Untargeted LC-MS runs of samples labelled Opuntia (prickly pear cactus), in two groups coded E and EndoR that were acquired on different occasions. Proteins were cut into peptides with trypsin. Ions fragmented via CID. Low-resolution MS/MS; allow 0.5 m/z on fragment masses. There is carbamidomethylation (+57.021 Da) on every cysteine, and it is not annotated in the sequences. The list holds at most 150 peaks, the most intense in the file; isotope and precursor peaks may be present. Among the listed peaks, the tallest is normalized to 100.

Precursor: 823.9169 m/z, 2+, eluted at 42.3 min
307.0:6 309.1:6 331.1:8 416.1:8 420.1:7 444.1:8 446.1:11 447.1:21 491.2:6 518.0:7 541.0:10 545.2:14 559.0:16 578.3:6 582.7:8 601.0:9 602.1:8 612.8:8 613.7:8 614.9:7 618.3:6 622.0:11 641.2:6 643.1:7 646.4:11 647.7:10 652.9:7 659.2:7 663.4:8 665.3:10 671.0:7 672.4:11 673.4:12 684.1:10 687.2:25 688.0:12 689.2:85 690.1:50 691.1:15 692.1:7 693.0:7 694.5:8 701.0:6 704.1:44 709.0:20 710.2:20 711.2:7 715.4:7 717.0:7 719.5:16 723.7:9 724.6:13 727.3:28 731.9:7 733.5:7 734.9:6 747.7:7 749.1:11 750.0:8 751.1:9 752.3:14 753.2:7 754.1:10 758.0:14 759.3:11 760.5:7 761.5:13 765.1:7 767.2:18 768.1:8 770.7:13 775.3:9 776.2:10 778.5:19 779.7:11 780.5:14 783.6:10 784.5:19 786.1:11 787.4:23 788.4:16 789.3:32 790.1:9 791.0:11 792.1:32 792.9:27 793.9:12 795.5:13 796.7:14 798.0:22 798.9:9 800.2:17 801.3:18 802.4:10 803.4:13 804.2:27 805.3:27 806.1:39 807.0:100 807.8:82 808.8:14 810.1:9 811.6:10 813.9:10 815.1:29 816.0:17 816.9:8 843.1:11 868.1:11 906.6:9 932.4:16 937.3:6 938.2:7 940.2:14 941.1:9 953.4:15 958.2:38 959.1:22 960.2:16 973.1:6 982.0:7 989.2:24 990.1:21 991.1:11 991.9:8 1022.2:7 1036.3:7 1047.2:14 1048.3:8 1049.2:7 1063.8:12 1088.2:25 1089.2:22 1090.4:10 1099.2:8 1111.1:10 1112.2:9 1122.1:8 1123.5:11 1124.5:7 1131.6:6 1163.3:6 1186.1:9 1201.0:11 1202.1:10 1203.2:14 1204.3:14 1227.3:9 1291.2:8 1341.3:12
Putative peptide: LCGIDVGKDPTALCK
Confidence: 99%
PTMs: only the fixed ones; Molecular formula: C69H119N19O23S2; Error: +1.5 ppm; Backbone bonds with an ion: 8 of 14; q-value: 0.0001; Precursor neutral mass: 1645.819 Da; Order taken from the database: L1-I4, G7-K8, P10-T11, C14-K15
Ions assigned: y6 at 689.2; y6 isotope at 690.1; b9 at 958.2; y7 at 804.2; y9 at 989.2; b9 isotope at 959.1; b5 at 559.0; b5-H2O at 541.0; b4 at 444.1; a4 at 416.1; y3 at 420.1; y4 at 491.2; y2 at 307.0